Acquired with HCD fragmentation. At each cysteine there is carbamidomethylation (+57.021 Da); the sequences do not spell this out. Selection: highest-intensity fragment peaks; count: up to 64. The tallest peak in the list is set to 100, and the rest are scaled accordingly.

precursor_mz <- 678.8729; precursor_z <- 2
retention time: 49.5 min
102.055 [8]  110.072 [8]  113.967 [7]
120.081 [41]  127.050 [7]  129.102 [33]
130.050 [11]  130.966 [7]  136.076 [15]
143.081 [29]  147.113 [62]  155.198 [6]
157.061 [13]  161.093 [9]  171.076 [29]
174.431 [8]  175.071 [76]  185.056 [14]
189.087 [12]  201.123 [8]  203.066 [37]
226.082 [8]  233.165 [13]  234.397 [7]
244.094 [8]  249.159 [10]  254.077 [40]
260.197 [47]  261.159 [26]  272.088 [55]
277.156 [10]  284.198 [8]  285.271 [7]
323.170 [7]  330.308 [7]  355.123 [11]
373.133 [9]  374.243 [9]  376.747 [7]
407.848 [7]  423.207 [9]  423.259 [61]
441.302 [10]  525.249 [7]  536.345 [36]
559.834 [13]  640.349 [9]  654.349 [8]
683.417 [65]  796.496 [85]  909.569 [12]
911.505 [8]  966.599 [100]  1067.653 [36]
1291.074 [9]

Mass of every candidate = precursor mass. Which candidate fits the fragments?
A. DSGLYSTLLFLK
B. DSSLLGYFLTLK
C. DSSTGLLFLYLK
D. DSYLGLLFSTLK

The peptide is DSSTGLLFLYLK (C).

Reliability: 99%
Annotation: imm F 120.081, y1-H2O 129.102, imm Y 136.076, y1 147.113, int ST-CO 161.093, int ST-H2O 171.076, a2 175.071, b2-H2O 185.056, int ST 189.087, b2 203.066, int LF-CO 233.165, int LY-CO 249.159, y2 260.197, int LF 261.159, b3-H2O 272.088, int LY 277.156, int GLL 284.198, b4-H2O 373.133, int LLF 374.243, y3 423.259, y4 536.345, y5 683.417, y6 796.496, y7 909.569, y8 966.599, y9 1067.653